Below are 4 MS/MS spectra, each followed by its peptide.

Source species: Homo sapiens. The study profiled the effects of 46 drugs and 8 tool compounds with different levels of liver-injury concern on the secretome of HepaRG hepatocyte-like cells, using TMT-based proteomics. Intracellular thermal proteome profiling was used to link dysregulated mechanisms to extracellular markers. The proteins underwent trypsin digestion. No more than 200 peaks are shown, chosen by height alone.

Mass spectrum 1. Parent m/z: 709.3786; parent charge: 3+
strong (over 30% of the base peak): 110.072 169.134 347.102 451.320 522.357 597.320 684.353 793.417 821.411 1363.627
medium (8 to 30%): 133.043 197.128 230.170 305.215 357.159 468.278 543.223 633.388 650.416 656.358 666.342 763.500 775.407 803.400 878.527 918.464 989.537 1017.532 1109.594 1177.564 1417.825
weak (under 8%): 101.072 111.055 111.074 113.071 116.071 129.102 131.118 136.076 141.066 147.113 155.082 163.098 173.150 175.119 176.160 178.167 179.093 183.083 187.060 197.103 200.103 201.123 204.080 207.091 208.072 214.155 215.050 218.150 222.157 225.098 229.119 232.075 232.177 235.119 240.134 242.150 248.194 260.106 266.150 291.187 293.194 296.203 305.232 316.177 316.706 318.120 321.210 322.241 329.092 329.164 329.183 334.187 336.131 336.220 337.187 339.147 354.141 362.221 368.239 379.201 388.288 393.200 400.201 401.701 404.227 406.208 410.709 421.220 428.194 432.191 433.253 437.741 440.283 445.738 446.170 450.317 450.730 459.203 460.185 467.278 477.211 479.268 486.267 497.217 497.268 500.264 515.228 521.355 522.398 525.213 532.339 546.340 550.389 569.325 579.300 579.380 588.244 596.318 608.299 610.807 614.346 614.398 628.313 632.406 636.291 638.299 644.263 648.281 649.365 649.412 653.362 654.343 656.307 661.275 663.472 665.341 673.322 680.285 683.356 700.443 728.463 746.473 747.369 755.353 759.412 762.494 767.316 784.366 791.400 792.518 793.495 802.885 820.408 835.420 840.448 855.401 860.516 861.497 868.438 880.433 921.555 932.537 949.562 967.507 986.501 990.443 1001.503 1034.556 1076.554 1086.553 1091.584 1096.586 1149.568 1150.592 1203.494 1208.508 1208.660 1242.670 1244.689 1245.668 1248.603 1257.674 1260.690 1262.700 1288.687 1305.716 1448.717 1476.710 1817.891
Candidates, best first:
1. (+304.21)-YESHPVC(+57.02)ADLQAK(+304.21)	confident
Precursor neutral mass: 2125.114 Da
Stretches of unproven order: none
Peak identities:
- 101.07: Q immonium
- 110.07: H immonium
- 111.07: H immonium 13C
- 133.04: C(cam) immonium
- 136.08: Y immonium
- 169.13: int PV-CO
- 197.10: int SH-CO
- 197.13: int PV
- 200.10: int QA
- 201.12: int DL-CO
- 204.08: int C(+57.02)A-CO
- 214.16: int LQ-CO
- 225.10: int SH
- 229.12: int DL
- 232.08: int C(+57.02)A
- 235.12: int HP
- 242.15: int LQ
- 260.11: int VC(+57.02)
- 305.22: cleaved tag
- 334.19: int HPV
- 336.13: int ESH-H2O
- 347.10: int C(+57.02)AD
- 354.14: int ESH
- 357.16: int PVC(+57.02)
- 421.22: int SHPV
- 428.19: int PVC(+57.02)A
- 440.28: a1
- 446.17: int VC(+57.02)AD
- 450.73: b5-H2O 2+
- 451.32: y1
- 460.19: int C(+57.02)ADL
- 468.28: b1
- 500.26: b6-H2O 2+
- 522.36: y2
- 543.22: int PVC(+57.02)AD
- 569.33: a2
- 596.32: y8-NH3 2+
- 597.32: b2
- 632.41: y3-H2O
- 633.39: y3-NH3
- 650.42: y3
- 653.36: y9 2+
- 656.31: int PVC(+57.02)ADL
- 656.36: a3
- 666.34: b3-H2O
- 684.35: b3
- 746.47: y4-NH3
- 763.50: y4
- 793.42: a4
- 802.89: b11 2+
- 803.40: b4-H2O
- 821.41: b4
- 860.52: y5-H2O
- 861.50: y5-NH3
- 878.53: y5
- 918.46: b5
- 932.54: y6-NH3
- 949.56: y6
- 989.54: a6
- 1017.53: b6
- 1091.58: y7-H2O
- 1109.59: y7
- 1149.57: a7
- 1177.56: b7
- 1208.66: y8
- 1248.60: b8
- 1288.69: y9-NH3
- 1305.72: y9
- 1363.63: b9
- 1448.72: a10
- 1476.71: b10

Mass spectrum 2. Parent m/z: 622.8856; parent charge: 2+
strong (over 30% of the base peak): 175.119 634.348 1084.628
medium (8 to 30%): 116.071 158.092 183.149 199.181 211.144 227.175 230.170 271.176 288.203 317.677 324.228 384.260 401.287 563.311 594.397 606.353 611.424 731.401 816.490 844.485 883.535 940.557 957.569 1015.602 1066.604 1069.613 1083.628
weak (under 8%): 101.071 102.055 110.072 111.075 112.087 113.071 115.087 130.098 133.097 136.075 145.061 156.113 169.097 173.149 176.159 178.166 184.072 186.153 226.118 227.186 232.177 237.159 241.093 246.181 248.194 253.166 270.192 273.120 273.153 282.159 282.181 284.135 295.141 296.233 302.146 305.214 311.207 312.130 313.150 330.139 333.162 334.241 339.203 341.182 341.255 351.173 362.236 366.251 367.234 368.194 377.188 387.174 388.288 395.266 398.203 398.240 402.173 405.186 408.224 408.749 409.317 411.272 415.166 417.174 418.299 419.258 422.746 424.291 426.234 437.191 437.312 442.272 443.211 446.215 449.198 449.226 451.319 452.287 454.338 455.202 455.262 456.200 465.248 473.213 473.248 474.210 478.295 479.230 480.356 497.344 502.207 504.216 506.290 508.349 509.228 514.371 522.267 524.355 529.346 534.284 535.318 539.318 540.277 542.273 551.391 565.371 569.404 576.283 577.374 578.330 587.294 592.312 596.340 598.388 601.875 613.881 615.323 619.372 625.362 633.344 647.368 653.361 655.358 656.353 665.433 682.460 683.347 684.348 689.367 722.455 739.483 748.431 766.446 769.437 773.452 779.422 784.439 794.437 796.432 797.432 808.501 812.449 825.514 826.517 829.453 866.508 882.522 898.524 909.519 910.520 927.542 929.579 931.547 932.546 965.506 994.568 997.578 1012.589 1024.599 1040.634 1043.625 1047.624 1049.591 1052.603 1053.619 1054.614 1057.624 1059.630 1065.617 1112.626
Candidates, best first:
1. (+304.21)-GGSGAPILLR	confident
Precursor neutral mass: 1243.757 Da
Stretches of unproven order: none
Peak identities:
- 112.09: R-NH3 immonium
- 145.06: int GS
- 158.09: y1-NH3
- 169.10: int AP
- 175.12: y1
- 183.15: int PI-CO
- 199.18: int IL-CO
- 211.14: int PI
- 226.12: int GAP
- 227.18: int IL
- 270.19: y2-H2O
- 271.18: y2-NH3
- 273.12: int GSGA
- 282.18: int API
- 288.20: y2
- 305.21: cleaved tag
- 313.15: int SGAP
- 324.23: int PIL
- 334.24: a1
- 339.20: int GAPI
- 362.24: b1
- 384.26: y3-NH3
- 395.27: int APIL
- 401.29: y3
- 419.26: b2
- 437.31: int PILL
- 442.27: y9 2+
- 478.30: a3
- 497.34: y4-NH3
- 506.29: b3
- 514.37: y4
- 535.32: a4
- 563.31: b4
- 594.40: y5-NH3
- 606.35: a5
- 611.42: y5
- 613.88: parent-H2O 2+
- 634.35: b5
- 665.43: y6-NH3
- 682.46: y6
- 722.46: y7-NH3
- 731.40: b6
- 739.48: y7
- 808.50: y8-H2O
- 816.49: a7
- 826.52: y8
- 844.49: b7
- 866.51: y9-NH3
- 883.54: y9
- 929.58: a8
- 957.57: b8

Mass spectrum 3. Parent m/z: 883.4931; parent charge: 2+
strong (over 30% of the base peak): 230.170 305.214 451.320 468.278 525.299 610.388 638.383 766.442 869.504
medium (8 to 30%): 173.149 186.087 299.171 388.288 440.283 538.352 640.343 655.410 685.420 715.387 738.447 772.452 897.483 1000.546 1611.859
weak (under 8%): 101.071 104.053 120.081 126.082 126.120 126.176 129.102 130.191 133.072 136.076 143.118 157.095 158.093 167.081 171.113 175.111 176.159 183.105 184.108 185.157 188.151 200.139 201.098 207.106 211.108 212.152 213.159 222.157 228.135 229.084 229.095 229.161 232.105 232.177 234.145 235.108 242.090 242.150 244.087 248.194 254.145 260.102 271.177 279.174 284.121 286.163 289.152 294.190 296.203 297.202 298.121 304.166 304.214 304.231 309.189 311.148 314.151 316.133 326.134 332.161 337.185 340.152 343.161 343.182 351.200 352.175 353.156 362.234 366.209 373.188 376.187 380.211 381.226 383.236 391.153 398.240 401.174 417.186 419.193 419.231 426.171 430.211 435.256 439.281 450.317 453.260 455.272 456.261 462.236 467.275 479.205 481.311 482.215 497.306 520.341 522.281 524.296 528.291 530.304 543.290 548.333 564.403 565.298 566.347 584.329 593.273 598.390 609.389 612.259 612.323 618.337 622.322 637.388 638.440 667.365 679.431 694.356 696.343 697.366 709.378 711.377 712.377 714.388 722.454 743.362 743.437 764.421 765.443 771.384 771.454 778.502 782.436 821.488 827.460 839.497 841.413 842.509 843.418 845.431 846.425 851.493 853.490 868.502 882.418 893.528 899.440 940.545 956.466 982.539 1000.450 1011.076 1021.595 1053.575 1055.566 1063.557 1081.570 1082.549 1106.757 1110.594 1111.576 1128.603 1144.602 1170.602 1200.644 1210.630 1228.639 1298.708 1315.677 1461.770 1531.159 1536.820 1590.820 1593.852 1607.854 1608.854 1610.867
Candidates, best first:
1. (+304.21)-YGIQMPSFSK(+304.21)	confident
Precursor neutral mass: 1764.972 Da
Stretches of unproven order: none
Peak identities:
- 101.07: Q immonium
- 104.05: M immonium
- 120.08: F immonium
- 126.12: reporter
- 136.08: Y immonium
- 143.12: int GI-CO
- 171.11: int GI
- 235.11: int SF
- 242.15: int IQ
- 298.12: int MPS-H2O
- 299.17: int GIQ
- 305.21: cleaved tag
- 314.15: int PSF-H2O
- 316.13: int MPS
- 332.16: int PSF
- 373.19: int IQM
- 419.19: int PSFS
- 430.21: int GIQM
- 435.26: y5 2+
- 440.28: a1
- 451.32: y1
- 468.28: b1
- 497.31: a2
- 520.34: y2-H2O
- 525.30: b2
- 538.35: y2
- 610.39: a3
- 638.38: b3
- 685.42: y3
- 738.45: a4
- 766.44: b4
- 772.45: y4
- 851.49: y5-H2O
- 869.50: y5
- 897.48: b5
- 982.54: y6-H2O
- 1000.55: y6
- 1053.58: a7
- 1063.56: b7-H2O
- 1081.57: b7
- 1110.59: y7-H2O
- 1111.58: y7-NH3
- 1128.60: y7
- 1200.64: a8
- 1210.63: b8-H2O
- 1228.64: b8
- 1298.71: y9
- 1315.68: b9

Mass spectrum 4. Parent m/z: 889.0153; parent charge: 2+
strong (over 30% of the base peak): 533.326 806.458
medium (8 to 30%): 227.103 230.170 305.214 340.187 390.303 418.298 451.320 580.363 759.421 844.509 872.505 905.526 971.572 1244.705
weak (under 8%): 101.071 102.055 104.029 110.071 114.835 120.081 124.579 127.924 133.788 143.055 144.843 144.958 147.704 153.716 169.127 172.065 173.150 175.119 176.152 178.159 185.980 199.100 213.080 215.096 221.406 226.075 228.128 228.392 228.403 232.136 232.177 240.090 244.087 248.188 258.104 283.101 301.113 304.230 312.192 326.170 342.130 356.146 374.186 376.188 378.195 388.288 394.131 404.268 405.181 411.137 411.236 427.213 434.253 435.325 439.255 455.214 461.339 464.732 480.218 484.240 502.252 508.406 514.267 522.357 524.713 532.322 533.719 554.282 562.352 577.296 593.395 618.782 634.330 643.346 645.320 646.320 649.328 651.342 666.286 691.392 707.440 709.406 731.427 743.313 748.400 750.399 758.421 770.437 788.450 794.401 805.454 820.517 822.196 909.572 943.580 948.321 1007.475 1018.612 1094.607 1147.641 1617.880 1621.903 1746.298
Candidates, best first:
1. (+304.21)-LDPEIVPEEK(+304.21)	confident
Precursor neutral mass: 1776.016 Da
Stretches of unproven order: P3-E4
Peak identities:
- 102.06: E immonium
- 227.10: int PE
- 305.21: cleaved tag
- 326.17: int VPE
- 340.19: int PEI
- 342.13: int DPE
- 356.15: int PEE
- 390.30: a1
- 418.30: b1
- 439.26: int PEIV
- 451.32: y1
- 455.21: int DPEI
- 533.33: b2
- 562.35: y2-H2O
- 580.36: y2
- 691.39: y3-H2O
- 709.41: y3
- 731.43: a4
- 759.42: b4
- 788.45: y4-H2O
- 806.46: y4
- 844.51: a5
- 872.51: b5
- 905.53: y5
- 943.58: a6
- 971.57: b6
- 1018.61: y6
- 1244.71: y8